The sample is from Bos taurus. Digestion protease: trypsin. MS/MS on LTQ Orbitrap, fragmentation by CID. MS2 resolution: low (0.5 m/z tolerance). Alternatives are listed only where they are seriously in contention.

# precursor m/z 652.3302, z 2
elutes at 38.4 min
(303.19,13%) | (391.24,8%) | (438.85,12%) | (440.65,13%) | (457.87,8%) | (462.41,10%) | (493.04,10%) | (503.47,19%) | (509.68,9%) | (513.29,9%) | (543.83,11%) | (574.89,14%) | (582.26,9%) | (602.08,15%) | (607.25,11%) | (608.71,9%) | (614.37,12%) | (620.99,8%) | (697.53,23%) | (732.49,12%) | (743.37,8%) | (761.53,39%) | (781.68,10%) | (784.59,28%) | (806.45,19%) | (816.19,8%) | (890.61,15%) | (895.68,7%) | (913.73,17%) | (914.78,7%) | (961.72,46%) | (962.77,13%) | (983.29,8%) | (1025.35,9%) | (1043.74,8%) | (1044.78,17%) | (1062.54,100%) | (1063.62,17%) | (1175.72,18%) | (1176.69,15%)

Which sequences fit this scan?
KLTAEEEEAQR 99%

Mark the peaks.
303.19 [y(2)] | 503.47 [y(4)] | 614.37 [y(5)-H2O] | 743.37 [y(6)-H2O] | 761.53 [y(6)] | 784.59 [b(7)-NH3] | 890.61 [y(7)] | 913.73 [b(8)-NH3] | 914.78 [b(8)-NH3 M+1] | 961.72 [y(8)] | 962.77 [y(8) M+1] | 1062.54 [y(9)] | 1063.62 [y(9) M+1] | 1175.72 [y(10)] | 1176.69 [y(10) M+1]